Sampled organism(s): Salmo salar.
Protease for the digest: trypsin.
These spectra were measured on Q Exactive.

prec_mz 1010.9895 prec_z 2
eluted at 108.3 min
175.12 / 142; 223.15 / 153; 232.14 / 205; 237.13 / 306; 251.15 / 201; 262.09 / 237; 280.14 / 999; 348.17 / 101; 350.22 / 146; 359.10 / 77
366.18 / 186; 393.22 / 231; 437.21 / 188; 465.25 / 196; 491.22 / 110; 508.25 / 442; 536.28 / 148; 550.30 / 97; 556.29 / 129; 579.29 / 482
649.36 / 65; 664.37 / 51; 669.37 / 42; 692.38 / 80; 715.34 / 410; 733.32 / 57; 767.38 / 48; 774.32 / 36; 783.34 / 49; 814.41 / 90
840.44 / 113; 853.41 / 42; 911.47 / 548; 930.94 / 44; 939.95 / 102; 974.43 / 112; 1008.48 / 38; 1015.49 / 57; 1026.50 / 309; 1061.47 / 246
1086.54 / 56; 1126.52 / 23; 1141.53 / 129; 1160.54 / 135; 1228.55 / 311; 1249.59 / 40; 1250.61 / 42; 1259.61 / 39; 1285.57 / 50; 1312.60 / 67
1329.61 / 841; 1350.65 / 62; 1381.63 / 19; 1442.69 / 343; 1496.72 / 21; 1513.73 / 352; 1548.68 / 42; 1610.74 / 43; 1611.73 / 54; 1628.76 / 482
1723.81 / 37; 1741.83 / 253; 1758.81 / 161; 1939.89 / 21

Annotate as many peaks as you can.
175.12 (y1) | 556.29 (y4) | 669.37 (y5) | 840.44 (y7) | 911.47 (y8) | 1026.50 (y9) | 1141.53 (y10) | 1228.55 (y11) | 1329.61 (y12) | 1442.69 (y13) | 1513.73 (y14) | 1741.83 (y16) | 939.95 (y17^2) | 280.14 (b2) | 393.22 (b3) | 508.25 (b4) | 579.29 (b5) | 692.38 (b6) | 1628.76 (b15) | 1008.48 (y9-H2O) | 1723.81 (y16-H2O) | 930.94 (y17-H2O^2) | 1610.74 (b15-H2O) | 1611.73 (b15-NH3) | 664.37 (a6) | 223.15 (int. HL-CO) | 251.15 (int. HL) | 366.18 (int. HLD) | 437.21 (int. HLDA)

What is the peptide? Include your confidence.
- [+43.0058]-VHLDAITSDDAGNIYAFR (probable, 90%)

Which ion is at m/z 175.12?
Peak m/z 175.12 -> y1: the last residue (R), charge 1+.

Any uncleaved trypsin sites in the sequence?
None present.